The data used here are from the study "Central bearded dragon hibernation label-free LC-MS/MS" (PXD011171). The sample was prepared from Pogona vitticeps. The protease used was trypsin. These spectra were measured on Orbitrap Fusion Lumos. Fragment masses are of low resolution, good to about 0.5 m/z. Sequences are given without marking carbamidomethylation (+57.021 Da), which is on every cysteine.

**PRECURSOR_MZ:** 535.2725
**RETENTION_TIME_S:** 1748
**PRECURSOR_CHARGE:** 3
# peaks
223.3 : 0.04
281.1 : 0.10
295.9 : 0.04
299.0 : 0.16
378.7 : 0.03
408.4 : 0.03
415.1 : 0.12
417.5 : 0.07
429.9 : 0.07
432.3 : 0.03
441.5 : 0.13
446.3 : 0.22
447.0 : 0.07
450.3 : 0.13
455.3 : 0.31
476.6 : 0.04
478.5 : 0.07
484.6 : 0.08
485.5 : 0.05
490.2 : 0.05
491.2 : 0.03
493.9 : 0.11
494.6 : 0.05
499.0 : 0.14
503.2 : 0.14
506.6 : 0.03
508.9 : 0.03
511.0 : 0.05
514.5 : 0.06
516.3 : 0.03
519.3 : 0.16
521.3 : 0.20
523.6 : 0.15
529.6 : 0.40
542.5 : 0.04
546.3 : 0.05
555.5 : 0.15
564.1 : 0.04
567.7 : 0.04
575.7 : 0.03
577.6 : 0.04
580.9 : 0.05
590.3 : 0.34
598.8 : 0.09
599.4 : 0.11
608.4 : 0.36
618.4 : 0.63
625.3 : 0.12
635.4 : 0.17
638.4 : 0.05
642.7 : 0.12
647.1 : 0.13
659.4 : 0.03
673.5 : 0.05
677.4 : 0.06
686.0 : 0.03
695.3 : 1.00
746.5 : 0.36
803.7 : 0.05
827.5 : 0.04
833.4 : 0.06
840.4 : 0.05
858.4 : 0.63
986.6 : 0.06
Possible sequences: {"TRSSSVKYSSASTSR": 0.99}
Mods: none
Formula: C64H110N22O26
Theoretical neutral mass: 1602.7962 Da
Mass error: -0.3 ppm
Bonds covered: 7 of 14
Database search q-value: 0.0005
From protein: Centrosomal protein of 170 kDa protein B isoform X1 (CEP170B, A0ABM5FBR9)
Protein positions: 1295-1309
Taxon: Pogona vitticeps
Precursor neutral mass: 1602.796 Da
Order not shown by the fragments: T1-S5, S12-R15
Ions assigned:
- y8(2+), 429.9
- b8-H2O(2+), 446.3
- y4, 450.3
- b8(2+), 455.3
- y9(2+), 493.9
- b9(2+), 499.0
- y5-H2O, 503.2
- b5, 519.3
- y5, 521.3
- prec-H2O(3+), 529.6
- b10(2+), 542.5
- y6-H2O or a6, 590.3
- y6, 608.4
- b6, 618.4
- y7, 695.3
- b7, 746.5
- y8-H2O, 840.4
- y8, 858.4
- y9, 986.6